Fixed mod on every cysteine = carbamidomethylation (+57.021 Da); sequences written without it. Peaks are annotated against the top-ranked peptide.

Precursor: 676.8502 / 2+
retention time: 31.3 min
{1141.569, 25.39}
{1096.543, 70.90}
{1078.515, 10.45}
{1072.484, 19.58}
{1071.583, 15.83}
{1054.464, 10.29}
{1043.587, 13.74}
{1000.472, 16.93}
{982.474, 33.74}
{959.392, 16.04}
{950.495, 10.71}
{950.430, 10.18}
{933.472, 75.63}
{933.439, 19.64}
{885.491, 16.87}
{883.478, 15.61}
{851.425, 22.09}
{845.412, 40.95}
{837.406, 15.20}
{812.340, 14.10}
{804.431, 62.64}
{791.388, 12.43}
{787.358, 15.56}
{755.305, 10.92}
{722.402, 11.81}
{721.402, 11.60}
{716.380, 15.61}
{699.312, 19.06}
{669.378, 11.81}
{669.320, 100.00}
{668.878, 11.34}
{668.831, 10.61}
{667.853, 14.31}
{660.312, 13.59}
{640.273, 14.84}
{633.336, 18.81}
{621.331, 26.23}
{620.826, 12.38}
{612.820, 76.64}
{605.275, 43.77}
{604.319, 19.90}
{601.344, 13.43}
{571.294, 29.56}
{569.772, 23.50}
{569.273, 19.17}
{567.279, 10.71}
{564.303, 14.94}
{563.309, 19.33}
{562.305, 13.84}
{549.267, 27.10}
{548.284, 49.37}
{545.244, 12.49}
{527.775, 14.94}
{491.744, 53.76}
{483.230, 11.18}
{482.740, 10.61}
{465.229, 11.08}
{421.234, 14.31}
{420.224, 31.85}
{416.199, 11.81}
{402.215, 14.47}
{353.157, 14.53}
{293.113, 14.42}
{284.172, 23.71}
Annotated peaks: y5 at 562.305 | y7 at 804.431 | y8 at 933.472 | y9 at 1096.543 | y10^2 at 612.820 | b4 at 420.224 | b5 at 549.267 | b7 at 791.388 | b4-18 at 402.215 | internal ICAA at 416.199
Assignment: GAKYEEICAAIK, probability 0.90
Elemental formula: C59H97N15O19S
Theoretical neutral mass: 1351.6806 Da
Precursor error: +3.9 ppm
Bonds covered: 5 of 11
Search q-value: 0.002
Source protein: Glyceraldehyde-3-phosphate dehydrogenase (EDS130_LOCUS35427, A0A815K348)
Precursor neutral mass: 1351.686 Da
Residues whose order the peaks leave open: G1-A2, E6-I7, C8-K12

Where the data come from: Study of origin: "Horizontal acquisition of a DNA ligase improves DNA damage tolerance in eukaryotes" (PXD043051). The specimen is from Adineta vaga. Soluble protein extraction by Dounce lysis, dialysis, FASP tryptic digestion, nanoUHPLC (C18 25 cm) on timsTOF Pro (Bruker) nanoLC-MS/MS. The sample: material: whole animal soluble protein extract. Enzyme used for proteolysis: trypsin. The data come from timsTOF Pro.